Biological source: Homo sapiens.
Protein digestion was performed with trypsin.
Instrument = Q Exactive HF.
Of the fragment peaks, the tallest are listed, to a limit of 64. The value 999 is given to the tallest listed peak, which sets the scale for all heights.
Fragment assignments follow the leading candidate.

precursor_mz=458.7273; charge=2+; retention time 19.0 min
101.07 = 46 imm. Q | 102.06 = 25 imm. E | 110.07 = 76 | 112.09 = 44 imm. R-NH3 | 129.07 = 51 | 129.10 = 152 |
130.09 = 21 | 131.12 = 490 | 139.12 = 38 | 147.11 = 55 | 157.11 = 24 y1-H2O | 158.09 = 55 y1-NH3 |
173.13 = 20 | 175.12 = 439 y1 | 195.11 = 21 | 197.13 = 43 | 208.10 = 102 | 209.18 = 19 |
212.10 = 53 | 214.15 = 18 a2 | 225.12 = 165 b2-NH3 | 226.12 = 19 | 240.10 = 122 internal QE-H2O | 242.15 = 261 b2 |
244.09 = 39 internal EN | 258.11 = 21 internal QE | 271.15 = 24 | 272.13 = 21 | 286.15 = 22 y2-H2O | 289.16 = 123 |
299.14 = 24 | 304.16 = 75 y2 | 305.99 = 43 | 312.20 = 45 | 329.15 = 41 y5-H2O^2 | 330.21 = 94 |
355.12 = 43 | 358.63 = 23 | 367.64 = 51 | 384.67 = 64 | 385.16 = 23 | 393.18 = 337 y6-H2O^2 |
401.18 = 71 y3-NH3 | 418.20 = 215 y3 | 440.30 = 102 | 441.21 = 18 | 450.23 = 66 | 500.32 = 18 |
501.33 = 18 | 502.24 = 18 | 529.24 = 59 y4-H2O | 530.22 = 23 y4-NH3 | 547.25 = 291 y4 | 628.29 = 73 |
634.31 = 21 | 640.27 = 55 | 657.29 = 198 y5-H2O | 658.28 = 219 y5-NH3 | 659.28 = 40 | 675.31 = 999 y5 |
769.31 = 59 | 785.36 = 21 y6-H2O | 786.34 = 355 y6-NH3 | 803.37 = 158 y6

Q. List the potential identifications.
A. LQQENER
Confidence: very high, 99%

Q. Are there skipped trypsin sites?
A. No missed sites.